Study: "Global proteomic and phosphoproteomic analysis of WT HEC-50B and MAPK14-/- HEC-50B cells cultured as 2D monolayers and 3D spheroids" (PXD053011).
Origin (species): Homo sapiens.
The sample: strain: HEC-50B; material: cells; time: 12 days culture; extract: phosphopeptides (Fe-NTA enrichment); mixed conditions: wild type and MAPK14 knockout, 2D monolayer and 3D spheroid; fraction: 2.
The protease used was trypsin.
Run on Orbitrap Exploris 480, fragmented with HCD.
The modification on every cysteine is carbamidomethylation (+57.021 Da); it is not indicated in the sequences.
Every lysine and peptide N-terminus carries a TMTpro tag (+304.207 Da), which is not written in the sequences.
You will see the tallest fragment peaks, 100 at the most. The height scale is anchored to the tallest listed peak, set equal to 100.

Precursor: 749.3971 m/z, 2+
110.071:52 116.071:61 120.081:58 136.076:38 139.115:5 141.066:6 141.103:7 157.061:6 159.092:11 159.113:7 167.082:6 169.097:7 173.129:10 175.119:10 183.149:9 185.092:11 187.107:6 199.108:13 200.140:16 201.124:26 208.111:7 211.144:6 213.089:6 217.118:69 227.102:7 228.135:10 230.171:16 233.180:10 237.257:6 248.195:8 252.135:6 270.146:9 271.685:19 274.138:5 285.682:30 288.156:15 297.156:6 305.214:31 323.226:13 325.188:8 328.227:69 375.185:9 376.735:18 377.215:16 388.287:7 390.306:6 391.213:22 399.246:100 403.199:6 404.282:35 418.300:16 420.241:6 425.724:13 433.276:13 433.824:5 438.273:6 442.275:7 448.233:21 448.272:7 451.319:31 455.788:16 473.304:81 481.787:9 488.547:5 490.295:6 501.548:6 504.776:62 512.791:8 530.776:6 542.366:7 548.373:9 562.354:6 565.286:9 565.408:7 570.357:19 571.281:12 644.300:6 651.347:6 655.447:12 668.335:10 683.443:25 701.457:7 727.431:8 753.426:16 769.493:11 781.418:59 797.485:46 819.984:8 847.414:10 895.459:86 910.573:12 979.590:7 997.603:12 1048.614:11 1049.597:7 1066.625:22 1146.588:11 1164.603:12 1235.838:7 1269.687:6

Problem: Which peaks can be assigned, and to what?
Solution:
ion	m/z
y1 +P	116.071
y2 +T	217.118
b1 +V	404.282
b2 +S[Phospho]	571.281
b3 +P	668.335
b4 +L	781.418
b5 +N	895.459
y2-H2O	199.108
b2-H3PO4	473.304
b3-H3PO4	570.357
b4-H3PO4	683.443
b5-H3PO4	797.485
b6-H3PO4	910.573
b7-H3PO4	997.603
b8-H2O	1164.603
a4	753.426
int(LSS-H2O)	270.146
int(SSV)	274.138
int(LSS)	288.156
int(PLN)	325.188
int(SSVT)	375.185
int(PLNL)	438.273
intact tag	305.214

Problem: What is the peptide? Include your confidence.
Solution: VS[Phospho]PLNLSSVTP
Match probability: 99%
Lower-ranked matches: none found

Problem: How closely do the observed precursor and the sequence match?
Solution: Calculated m/z 749.3979 implies an error of -1.0 ppm.

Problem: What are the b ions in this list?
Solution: b1, b2, b3, b4 and b5.

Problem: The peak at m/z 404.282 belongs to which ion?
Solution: m/z 404.282 is due to b1, that is, the first residue (V), charge 1+.

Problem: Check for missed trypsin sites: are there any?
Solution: The peptide contains none.